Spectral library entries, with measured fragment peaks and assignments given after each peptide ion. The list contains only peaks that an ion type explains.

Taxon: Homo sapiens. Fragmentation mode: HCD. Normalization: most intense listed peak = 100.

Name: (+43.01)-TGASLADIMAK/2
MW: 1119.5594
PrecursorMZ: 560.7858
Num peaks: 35
129.1020 21 y1-H2O
130.0859 14 y1-NH3
131.0812 13 internal AS-CO
141.0656 15 internal AS-H2O
145.0606 22 b1
147.1125 34 y1
159.0761 43 internal AS
184.0712 100 b2-H2O
198.0869 5 internal GAS-H2O
200.1386 7 y2-H2O
201.1229 24 y2-NH3
202.0817 24 b2
216.0972 10 internal GAS
218.1493 46 y2
229.1177 7 internal DI
245.1231 7 a3
254.1488 7 internal ASL-H2O
272.1590 9 internal ASL
273.1188 21 b3
300.1547 31 internal LAD
342.1397 24 b4-H2O
349.1893 45 y3
360.1521 10 b4
387.1862 23 internal SLAD
413.2402 5 internal LADI
431.1927 13 internal ADIM
462.2729 42 y4
577.2992 26 y5
641.2870 5 b7-H2O
648.3370 70 y6
761.4200 32 y7
848.4518 48 y8
919.4874 11 y9
958.5072 7 y10-H2O
976.5118 25 y10
Est. probability: 0.99

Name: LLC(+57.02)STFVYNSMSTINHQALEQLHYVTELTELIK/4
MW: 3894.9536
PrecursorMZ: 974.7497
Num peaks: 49
110.0719 18 imm(H)
120.0813 22 imm(F)
129.1028 11 y1-H2O
130.0866 13 y1-NH3
133.0434 65 imm(C(cam))
136.0761 17 imm(Y)
147.1132 22 y1
199.1811 100 a2
227.1761 41 b2
248.0710 17 internal C(+57.02)S
249.1239 14 internal TF
260.1971 15 y2
274.1234 9 internal LC(+57.02)
318.1451 18 internal STF-H2O
331.1078 28 internal C(+57.02)ST-H2O
336.1570 9 internal STF
349.1182 20 internal C(+57.02)ST
373.2825 11 y3
387.2066 39 b3
435.2261 10 internal STFV
496.1882 9 internal C(+57.02)STF
673.3752 21 y11^2
933.4879 17 y24^3
946.5527 21 y8
950.5167 8 y16^2
971.5013 15 y25^3
1014.5527 10 y17^2
1025.8550 56 y26^3
1045.6191 30 y9
1058.8776 26 y27^3
1083.0823 10 y18^2
1083.5907 15 y18^2 M+1
1107.9039 15 y28^3
1131.5920 12 y19-NH3^2
1140.1078 28 y19^2
1141.5964 8 y29^3
1170.5968 13 y30^3
1196.6560 14 y20^2
1208.6823 35 y10
1223.9382 8 y31^3
1247.1732 11 y21^2
1290.6859 34 y22^2
1345.7444 27 y11
1356.2194 14 y23^2
1399.7306 21 y24^2
1448.2306 11 y25-NH3^2
1456.7484 25 y25^2
1529.7629 10 y26-NH3^2
1538.2845 32 y26^2
Est. probability: 0.99

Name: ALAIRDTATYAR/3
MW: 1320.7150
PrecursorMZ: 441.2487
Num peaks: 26
136.0766 3 imm(Y)
157.1345 34 a2
158.0934 1 y1-NH3
175.1200 7 y1
185.1295 10 b2
229.1317 2 y2-NH3
246.1568 2 y2
256.1666 1 b3
341.2315 1 internal AIR
392.1968 1 y3-NH3
409.2216 4 y3
456.2590 2 internal AIRD
468.7305 1 y8-NH3^2
477.2467 4 y8^2
510.2703 6 y4
524.7818 1 y9-H2O^2
533.7889 13 y9^2
560.3020 7 y10-H2O^2
569.3073 100 y10^2
581.3073 3 y5
616.8439 1 y11-H2O^2
625.8497 11 y11^2
682.3546 3 y6
741.4317 1 b7
797.3842 5 y7
936.4636 3 y8-NH3
Est. probability: 0.99

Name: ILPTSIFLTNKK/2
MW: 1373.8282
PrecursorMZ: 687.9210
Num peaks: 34
120.0808 11 imm(F)
129.1024 20 y1-H2O
130.0865 6 y1-NH3
147.1129 8 y1
171.1127 18 internal PT-CO
173.1293 2 internal SI-CO
181.0974 6 internal PT-H2O
199.1078 20 internal PT
199.1804 52 a2
201.1236 2 internal SI
227.1755 15 b2
243.1461 2 internal NK
261.1598 3 internal IF
268.1278 15 internal PTS-H2O
275.2073 3 y2
286.1393 10 internal PTS
389.2500 3 y3
399.2238 6 internal LPTS
475.7842 2 y8^2
490.3002 15 y4
517.3085 2 y9-H2O^2
526.3118 10 y9^2
546.2963 2 internal PTSIF
565.8339 9 y10-H2O^2
574.8372 100 y10^2
603.3822 11 y5
631.3801 7 y11^2
750.4518 31 y6
863.5308 10 y7
950.5679 35 y8
1051.6184 21 y9
1130.6479 5 y10-H2O
1131.6467 6 y10-NH3
1148.6699 51 y10
Est. probability: 0.99